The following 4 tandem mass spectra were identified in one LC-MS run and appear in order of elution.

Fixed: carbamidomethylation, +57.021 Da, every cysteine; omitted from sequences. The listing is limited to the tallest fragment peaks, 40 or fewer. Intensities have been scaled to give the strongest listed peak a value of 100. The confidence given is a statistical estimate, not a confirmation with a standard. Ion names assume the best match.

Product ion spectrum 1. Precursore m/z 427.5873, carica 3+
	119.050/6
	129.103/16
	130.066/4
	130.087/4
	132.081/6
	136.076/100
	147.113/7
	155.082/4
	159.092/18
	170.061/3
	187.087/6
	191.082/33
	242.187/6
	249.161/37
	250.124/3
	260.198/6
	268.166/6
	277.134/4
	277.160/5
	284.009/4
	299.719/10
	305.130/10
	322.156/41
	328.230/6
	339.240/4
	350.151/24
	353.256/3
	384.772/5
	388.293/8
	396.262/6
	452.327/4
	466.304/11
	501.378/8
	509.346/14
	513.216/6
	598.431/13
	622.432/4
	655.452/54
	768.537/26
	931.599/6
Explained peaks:
ion	m/z
y1	147.113
y2	260.198
y3	388.293
y4	501.378
y5	598.431
y5^2	299.719
y6	655.452
y6^2	328.230
y7	768.537
y7^2	384.772
y8	931.599
y8^2	466.304
b2	350.151
b3	513.216
y1-H2O	129.103
y1-NH3	130.087
y2-H2O	242.187
a2	322.156
GP internal	155.082
LGP internal	268.166
PLK internal	339.240
GPLK internal	396.262
PLKI internal	452.327
immonium Y	136.076
immonium W	159.092
Ranked matches:
1. YWYLGPLKIK, very strong, 99%
Calculated mass: 1279.7329 Da
Matched intensity: 74%
Bonds covered: 8 of 9
Protein's organism: Homo sapiens
Measured neutral mass: 1279.740 Da

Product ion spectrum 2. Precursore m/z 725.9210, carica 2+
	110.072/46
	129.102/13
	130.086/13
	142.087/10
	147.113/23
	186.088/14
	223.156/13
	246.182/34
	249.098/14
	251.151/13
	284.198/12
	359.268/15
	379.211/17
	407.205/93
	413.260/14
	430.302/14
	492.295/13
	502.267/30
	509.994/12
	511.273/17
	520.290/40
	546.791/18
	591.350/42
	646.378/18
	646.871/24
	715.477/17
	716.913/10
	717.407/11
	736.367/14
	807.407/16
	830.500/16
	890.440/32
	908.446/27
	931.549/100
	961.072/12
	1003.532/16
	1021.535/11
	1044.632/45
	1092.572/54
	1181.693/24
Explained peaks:
ion	m/z
y1	147.113
y2	246.182
y3	359.268
y4	430.302
y7	715.477
y8	830.500
y9	931.549
y10	1044.632
y11	1181.693
y11^2	591.350
b1	142.087
b3	407.205
b4	520.290
b6	736.367
b7	807.407
b8	908.446
b9	1021.535
b9^2	511.273
b10	1092.572
b10^2	546.791
y1-H2O	129.102
y1-NH3	130.086
y12-H2O^2	646.378
y12-NH3^2	646.871
b8-H2O	890.440
b9-H2O	1003.532
b9-H2O^2	502.267
a3	379.211
a4	492.295
precursor-H2O^2	716.913
precursor-NH3^2	717.407
HI-CO internal	223.156
HI internal	251.151
AIV internal	284.198
immonium H	110.072
Ranked matches:
1. [Acetyl]-VQHITDATLAIVK, very strong, 99%
Calculated mass: 1449.8191 Da
Matched intensity: 93%
Bonds covered: 12 of 12
Protein's organism: Homo sapiens
Measured neutral mass: 1449.827 Da

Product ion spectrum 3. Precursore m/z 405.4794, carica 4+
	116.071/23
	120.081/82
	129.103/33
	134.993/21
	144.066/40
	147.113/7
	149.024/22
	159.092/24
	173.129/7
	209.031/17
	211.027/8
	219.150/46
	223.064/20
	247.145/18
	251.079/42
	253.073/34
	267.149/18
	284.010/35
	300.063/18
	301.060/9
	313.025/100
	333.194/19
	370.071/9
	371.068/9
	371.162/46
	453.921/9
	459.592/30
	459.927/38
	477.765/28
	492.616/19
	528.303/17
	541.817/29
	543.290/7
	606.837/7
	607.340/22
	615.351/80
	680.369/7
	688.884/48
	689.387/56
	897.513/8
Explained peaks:
ion	m/z
y1	147.113
y2	333.194
y7^2	477.765
y8^2	541.817
y9^2	615.351
y10^2	688.884
y10^3	459.592
y11^3	492.616
b1	144.066
y1-H2O	129.103
y9-NH3^2	606.837
y10-NH3^2	680.369
a1	116.071
VF-CO internal	219.150
VF internal	247.145
immonium F	120.081
immonium W	159.092
y10^3 iso1	459.927
y10^2 iso1	689.387
Ranked matches:
1. [Acetyl]-TVFFKTLRNHWK, very strong, 99%
Calculated mass: 1617.8780 Da
Matched intensity: 57%
Bonds covered: 7 of 11
Protein's organism: Homo sapiens
Measured neutral mass: 1617.888 Da

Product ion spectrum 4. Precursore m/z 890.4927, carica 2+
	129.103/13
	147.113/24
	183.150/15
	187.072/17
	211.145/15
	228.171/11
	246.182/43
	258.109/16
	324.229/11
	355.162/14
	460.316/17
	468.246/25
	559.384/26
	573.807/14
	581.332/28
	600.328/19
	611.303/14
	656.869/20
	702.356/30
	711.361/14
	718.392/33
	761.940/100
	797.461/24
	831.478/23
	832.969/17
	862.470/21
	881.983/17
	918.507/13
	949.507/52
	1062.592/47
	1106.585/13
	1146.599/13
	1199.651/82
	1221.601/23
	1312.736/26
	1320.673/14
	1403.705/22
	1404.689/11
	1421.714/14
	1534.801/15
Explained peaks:
ion	m/z
y1	147.113
y2	246.182
y4	460.316
y5	559.384
y8	862.470
y9	949.507
y10	1062.592
y11	1199.651
y11^2	600.328
y12	1312.736
y12^2	656.869
y14^2	761.940
y15^2	797.461
b2	187.072
b3	258.109
b4	355.162
b5	468.246
b6	581.332
b7	718.392
b8	831.478
b9	918.507
b12	1221.601
b12^2	611.303
b13	1320.673
b14	1421.714
b14^2	711.361
b15	1534.801
y1-H2O	129.103
y2-H2O	228.171
b14-H2O	1403.705
b14-NH3	1404.689
b14-H2O^2	702.356
precursor-NH3^2	881.983
PI-CO internal	183.150
PI internal	211.145
PIL internal	324.229
Ranked matches:
1. N[Deamidated]AAPILHLSGMDVTIVK, very strong, 99%
Calculated mass: 1778.9601 Da
Matched intensity: 94%
Bonds covered: 13 of 16
Protein's organism: Homo sapiens
Measured neutral mass: 1778.971 Da

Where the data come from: Organism of origin: Homo sapiens. The proteins underwent trypsin digestion. Fragmentation was done with HCD.